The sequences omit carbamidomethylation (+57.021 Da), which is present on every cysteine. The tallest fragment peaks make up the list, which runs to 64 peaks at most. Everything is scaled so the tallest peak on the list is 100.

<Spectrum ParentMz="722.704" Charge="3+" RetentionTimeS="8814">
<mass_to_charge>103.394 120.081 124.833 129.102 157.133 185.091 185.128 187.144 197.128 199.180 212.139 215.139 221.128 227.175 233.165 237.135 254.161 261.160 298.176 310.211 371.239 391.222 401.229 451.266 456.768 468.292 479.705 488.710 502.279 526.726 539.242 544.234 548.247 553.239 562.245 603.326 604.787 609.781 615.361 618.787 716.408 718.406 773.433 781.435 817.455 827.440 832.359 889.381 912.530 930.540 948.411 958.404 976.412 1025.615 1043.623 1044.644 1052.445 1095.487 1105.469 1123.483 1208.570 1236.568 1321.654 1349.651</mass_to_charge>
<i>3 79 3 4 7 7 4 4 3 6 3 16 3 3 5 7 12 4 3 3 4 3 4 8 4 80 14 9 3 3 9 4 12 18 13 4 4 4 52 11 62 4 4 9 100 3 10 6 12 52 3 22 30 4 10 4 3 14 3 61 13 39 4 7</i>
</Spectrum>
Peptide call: ALDRCSEGSFLLTTFPRPV
Reliability: 0.99
PTMs: only the fixed ones; Molecular formula: C96H152N26O29S; Matched intensity: 88%; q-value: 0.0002; Taxon: Homo sapiens; Measured neutral mass: 2165.090 Da; Residues the ladder does not order: A1-L2, D3-E7, P18-V19
Ions assigned:
mz,ion
120.081,Imm-F
157.133,a2
185.128,b2
197.128,y2-H2O
199.180,int. LL-CO
215.139,y2
227.175,int. LL
233.165,int. FL-CO
254.161,int. PR
261.160,int. FL
371.239,y3
401.229,int. FPR
451.266,y4-NH3
456.768,y8-H2O++
468.292,y4
479.705,b9-H2O++
488.710,b9++
502.279,int. TFPR
553.239,b10-H2O++
562.245,b10++
609.781,b11-H2O++
615.361,y5
618.787,b11++
716.408,y6
817.455,y7
832.359,b7
889.381,b8
912.530,y8-H2O
930.540,y8
958.404,b9-H2O
976.412,b9
1025.615,y9-H2O
1043.623,y9
1095.487,a10
1105.469,b10-H2O
1123.483,b10
1208.570,a11
1236.568,b11
1321.654,a12
1349.651,b12

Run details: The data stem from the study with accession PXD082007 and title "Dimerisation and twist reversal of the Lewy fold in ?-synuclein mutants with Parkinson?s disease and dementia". In terms of species, the sample is from Homo sapiens. Recorded for this sample: material: brain; extract: sarkosyl-insoluble fraction; method: label-free LC-MS/MS, Q Exactive Plus. The digest was prepared with trypsin. The peptide ions were fragmented by HCD.